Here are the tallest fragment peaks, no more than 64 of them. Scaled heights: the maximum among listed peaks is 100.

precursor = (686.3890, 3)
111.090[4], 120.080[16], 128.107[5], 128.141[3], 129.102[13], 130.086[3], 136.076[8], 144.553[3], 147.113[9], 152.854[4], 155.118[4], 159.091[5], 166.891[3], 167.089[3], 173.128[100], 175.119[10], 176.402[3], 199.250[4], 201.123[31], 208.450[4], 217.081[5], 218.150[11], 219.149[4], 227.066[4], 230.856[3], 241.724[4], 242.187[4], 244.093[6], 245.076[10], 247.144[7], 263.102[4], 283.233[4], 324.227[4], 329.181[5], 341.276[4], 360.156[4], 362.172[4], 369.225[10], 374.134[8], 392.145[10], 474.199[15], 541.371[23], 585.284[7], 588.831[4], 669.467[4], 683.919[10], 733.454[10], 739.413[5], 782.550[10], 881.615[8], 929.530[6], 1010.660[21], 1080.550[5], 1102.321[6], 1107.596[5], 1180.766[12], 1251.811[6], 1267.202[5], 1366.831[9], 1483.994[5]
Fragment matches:
y1 +K: 147.113
y2 +A: 218.150
y5 +PII: 541.371
y6 +K: 669.467
y7 +L: 782.550
y8 +V: 881.615
y9 +E: 1010.660
y11 +GI: 1180.766
y12 +A: 1251.811
y13 +D: 1366.831
y13 2+: 683.919
y14 2+ +V: 733.454
b2 +TV: 201.123
y1-H2O: 129.102
y1-NH3: 130.086
a2: 173.128
int. ED-CO: 217.081
int. FV-CO: 219.149
int. ED-H2O: 227.066
int. LK: 242.187
int. DAG: 244.093
int. ED: 245.076
int. FV: 247.144
int. DF: 263.102
int. PII: 324.227
int. DFV: 362.172
int. EDF-H2O: 374.134
int. EDF: 392.145
imm(F): 120.080
Call: TVEDFVDAGIEVLKPIIAK 0.99
Calculated mass: 2056.1456 Da | Backbone bonds with an ion: 12 of 18 | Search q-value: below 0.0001 | Neutral mass: 2056.145 Da

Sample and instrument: Sample: Prevotella intermedia ATCC 25611 = DSM 20706. Sample details: strain: ATCC 25611; medium: brain-heart infusion and tryptic soy broth with hemin, vitamin K and cysteine; time: 24 h growth. Digested with trypsin. Acquisition was done on Orbitrap Fusion Lumos.